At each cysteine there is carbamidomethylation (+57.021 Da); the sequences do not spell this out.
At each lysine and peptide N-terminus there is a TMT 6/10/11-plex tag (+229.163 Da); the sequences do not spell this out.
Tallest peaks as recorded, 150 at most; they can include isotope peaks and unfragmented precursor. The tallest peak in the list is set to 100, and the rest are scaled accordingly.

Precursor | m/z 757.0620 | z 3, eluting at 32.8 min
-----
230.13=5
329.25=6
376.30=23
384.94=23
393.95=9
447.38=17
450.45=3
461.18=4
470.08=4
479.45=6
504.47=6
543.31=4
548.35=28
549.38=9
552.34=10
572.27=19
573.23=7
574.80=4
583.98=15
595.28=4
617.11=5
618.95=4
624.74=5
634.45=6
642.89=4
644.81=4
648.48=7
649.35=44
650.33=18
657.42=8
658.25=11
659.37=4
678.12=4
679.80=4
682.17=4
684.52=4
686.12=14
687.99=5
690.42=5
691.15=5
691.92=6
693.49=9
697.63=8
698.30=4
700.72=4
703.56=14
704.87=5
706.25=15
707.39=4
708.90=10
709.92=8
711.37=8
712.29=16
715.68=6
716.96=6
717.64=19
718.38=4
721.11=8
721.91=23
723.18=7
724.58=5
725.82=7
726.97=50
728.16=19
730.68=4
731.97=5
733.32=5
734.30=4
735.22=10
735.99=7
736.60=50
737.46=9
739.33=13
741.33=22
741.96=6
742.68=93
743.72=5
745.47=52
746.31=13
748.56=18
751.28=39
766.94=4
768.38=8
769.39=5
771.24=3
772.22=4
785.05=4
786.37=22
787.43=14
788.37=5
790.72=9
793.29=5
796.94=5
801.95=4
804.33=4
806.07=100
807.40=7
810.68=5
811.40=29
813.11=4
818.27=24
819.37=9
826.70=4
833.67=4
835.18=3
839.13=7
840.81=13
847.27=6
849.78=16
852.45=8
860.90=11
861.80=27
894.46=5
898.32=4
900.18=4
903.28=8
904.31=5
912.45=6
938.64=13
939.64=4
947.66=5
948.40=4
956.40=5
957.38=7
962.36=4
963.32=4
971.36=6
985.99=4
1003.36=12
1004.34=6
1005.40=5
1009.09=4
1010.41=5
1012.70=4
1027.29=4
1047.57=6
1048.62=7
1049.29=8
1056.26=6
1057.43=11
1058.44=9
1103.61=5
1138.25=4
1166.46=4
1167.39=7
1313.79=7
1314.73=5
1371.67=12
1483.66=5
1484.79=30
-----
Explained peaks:
b1 329.25
y1 376.30
y5++ 393.95
y2 447.38
y3 548.35
y3 13C 549.38
y8++ 552.34
b3 572.27
b3 13C 573.23
b8++ 583.98
y4 649.35
y4 13C 650.33
b10++ 686.12
b11++ 742.68
p-H2O+++ 751.28
y5-H2O 768.38
y5 786.37
y5 13C 787.43
b5 818.27
b5 13C 819.37
y13++ 849.78
b13++ 861.80
b7 1003.36
b7 13C 1004.34
y8 1103.61
b8 1166.46
b11 1483.66
Hits:
* VQDMDGQYFGLHTTAK (confidence 0.99)
Modifications: only the fixed ones
Formula: C95[13C]8H159N23[15N]2O30S
Calculated mass: 2268.1614 Da
Precursor error: +1.2 ppm
Explained intensity: 31%
Bond coverage: 11 of 15
Source protein: Desmocollin-2 (Dsc2, P55292)
Observed mass: 2268.164 Da
Order taken from the database: Q2-D3, M4-D5, G6-Q7, F9-G10

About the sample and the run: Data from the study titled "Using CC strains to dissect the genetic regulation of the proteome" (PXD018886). Source species: Mus musculus. Sample details: material: liver; strain: Collaborative Cross inbred strains (mixed); mixed: 10 Collaborative Cross mice of both sexes plus pooled reference channel. Protein cleavage by trypsin. Instrument and fragmentation method: Orbitrap Fusion Lumos, CID. Fragments were measured at unit resolution, so match them within 0.5 m/z.